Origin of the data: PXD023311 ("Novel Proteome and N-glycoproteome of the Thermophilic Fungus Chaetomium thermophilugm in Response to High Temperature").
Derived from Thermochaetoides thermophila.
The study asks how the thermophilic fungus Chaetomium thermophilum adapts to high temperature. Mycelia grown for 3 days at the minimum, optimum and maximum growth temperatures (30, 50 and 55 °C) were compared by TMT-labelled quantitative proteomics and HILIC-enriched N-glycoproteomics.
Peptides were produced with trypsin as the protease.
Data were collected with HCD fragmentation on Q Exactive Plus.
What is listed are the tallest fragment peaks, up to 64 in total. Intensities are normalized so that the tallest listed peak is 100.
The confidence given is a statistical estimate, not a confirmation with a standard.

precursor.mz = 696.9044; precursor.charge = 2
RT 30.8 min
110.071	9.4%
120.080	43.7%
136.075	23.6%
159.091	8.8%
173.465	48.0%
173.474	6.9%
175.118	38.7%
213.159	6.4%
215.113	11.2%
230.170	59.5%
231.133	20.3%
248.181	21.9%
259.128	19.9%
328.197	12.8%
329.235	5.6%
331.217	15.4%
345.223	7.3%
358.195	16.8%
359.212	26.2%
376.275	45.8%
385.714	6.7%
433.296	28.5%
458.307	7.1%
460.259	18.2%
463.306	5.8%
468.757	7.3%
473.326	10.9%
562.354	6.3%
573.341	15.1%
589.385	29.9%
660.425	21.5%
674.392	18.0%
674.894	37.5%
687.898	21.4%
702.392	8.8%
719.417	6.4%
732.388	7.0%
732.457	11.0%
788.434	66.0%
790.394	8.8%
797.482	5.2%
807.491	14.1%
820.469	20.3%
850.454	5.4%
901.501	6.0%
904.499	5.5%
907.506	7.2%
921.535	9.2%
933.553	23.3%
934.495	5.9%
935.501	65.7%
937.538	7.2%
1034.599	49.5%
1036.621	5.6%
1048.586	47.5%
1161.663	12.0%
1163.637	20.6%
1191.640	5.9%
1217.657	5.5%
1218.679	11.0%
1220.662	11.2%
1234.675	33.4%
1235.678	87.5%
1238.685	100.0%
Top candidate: [+229.1629]-ETLTNFLIGR
Match confidence: near certain
Modified residues: a TMT 6/10/11-plex tag on the N-terminus
Elemental formula: C60[13C]4H106N15[15N]O18
Matched intensity: 45%
Bonds covered: 9 of 9
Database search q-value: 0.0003
Observed mass: 1391.794 Da
Order taken from the database: none
Peak annotations: 120.08 is immonium F, 175.12 is y1, 215.11 is y2-NH3, 230.17 is whole tag, 328.20 is y3-NH3, 331.22 is a1, 345.22 is y3, 359.21 is b1, 458.31 is y4, 460.26 is b2, 573.34 is b3, 674.39 is b4, 687.90 is precursor-H2O(2+), 702.39 is y6-NH3, 719.42 is y6, 788.43 is b5, 820.47 is y7, 907.51 is a6, 933.55 is y8, 935.50 is b6, 1034.60 is y9, 1048.59 is b7, 1161.66 is b8, 1218.68 is b9